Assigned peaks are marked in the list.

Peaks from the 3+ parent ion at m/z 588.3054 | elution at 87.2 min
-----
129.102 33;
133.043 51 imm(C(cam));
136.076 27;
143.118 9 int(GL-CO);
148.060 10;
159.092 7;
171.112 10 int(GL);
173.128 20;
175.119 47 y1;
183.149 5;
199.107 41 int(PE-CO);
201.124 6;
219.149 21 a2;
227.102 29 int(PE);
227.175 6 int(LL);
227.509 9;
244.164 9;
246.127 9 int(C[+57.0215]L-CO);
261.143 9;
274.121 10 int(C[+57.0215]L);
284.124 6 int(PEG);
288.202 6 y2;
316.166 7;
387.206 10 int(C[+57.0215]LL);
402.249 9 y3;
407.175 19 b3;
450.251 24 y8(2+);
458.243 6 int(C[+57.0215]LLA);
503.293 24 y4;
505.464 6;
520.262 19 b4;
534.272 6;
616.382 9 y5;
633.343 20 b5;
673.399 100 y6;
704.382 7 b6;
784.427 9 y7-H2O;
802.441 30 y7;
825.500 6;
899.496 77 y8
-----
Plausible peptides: {"FVC[+57.0215]LLAC[+57.0215]PEGLTNLR": "very strong"}
Formula: C77H127N21O22S2; Calculated mass: 1761.8906 Da; Bonds covered: 12 of 14; Observed mass: 1761.894 Da; Order taken from the database: F1-C3

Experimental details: The sample under study is from Myxococcus xanthus DK 1622. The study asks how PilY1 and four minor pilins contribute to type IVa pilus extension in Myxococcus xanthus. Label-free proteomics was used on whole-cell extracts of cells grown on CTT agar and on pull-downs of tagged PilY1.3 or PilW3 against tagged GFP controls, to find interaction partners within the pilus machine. Conditions of this sample: strain: DK1622 derivative. Protease used: trypsin. Acquisition was done on Q Exactive.